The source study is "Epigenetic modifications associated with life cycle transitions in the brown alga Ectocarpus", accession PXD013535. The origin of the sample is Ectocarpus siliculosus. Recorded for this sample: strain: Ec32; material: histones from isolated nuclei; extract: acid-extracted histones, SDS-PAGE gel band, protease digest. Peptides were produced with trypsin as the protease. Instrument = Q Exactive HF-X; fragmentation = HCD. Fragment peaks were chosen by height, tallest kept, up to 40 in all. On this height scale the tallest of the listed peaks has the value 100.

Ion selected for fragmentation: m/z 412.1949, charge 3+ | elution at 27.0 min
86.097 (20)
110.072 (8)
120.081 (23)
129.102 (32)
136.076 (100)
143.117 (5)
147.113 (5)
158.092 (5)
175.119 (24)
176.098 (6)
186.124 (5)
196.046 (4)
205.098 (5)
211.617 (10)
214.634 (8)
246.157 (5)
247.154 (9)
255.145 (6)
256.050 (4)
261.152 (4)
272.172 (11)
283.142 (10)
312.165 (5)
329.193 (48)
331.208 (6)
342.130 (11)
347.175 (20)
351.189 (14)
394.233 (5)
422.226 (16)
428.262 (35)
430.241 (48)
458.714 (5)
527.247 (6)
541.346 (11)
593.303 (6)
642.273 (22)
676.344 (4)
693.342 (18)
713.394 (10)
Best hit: N[+0.9840]GKPEDYTGPR (95%)
Chemical formula: C52H79N15O20; Precursor mass error: +0.2 ppm; Matched intensity: 52%; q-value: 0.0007; Protein match: protein disulfide-isomerase (Pdi5, D8LG24); Protein positions: 254-264; Species: Ectocarpus siliculosus; Measured neutral mass: 1233.563 Da
Peak labels: 136.076 -> Y immonium, 158.092 -> y1-NH3, 175.119 -> y1, 186.124 -> int. GK, 255.145 -> y2-NH3, 272.172 -> y2, 283.142 -> b3-H2O, 312.165 -> y3-NH3, 329.193 -> y3, 342.130 -> int. PED, 430.241 -> y4, 458.714 -> y8-H2O++, 527.247 -> b5, 593.303 -> y5, 642.273 -> b6